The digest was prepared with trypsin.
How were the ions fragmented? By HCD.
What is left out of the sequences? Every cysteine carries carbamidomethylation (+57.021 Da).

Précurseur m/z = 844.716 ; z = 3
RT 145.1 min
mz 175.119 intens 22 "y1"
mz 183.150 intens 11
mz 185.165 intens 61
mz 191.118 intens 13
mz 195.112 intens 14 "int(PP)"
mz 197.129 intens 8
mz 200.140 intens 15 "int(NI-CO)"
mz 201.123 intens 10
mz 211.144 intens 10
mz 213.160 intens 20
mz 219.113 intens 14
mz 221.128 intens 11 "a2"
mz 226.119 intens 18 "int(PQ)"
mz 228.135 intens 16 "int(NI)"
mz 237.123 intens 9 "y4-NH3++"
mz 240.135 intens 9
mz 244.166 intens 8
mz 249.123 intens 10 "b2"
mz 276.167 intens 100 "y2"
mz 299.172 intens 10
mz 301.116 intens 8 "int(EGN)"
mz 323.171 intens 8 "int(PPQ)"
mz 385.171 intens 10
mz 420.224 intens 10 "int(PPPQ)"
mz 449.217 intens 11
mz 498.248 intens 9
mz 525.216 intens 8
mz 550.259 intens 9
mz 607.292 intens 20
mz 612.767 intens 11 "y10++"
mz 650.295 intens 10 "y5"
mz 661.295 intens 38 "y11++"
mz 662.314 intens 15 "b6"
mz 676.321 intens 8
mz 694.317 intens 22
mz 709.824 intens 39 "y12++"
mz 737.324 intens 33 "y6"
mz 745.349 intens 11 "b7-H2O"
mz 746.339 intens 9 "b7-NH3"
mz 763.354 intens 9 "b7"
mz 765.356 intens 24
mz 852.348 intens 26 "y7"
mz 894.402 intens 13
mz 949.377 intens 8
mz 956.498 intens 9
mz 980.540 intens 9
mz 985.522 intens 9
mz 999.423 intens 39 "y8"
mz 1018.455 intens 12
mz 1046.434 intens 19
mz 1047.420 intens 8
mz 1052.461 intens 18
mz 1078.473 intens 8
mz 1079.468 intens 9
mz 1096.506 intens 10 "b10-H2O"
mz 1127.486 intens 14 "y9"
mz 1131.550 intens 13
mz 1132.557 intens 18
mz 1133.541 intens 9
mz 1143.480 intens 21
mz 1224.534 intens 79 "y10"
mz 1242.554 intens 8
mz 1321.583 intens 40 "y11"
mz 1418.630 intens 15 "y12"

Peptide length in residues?
The peptide is 22 residues long.

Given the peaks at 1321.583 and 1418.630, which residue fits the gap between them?
The residue matching the gap of 97.047 is proline (P), residue mass 97.053.

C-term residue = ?
That is arginine (R).

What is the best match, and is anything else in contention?
FTEGNITYTSPPPQFDSCVDTR, 0.99

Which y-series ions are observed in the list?
y1, y2, y5, y6, y7, y8, y9, y10, y11 and y12.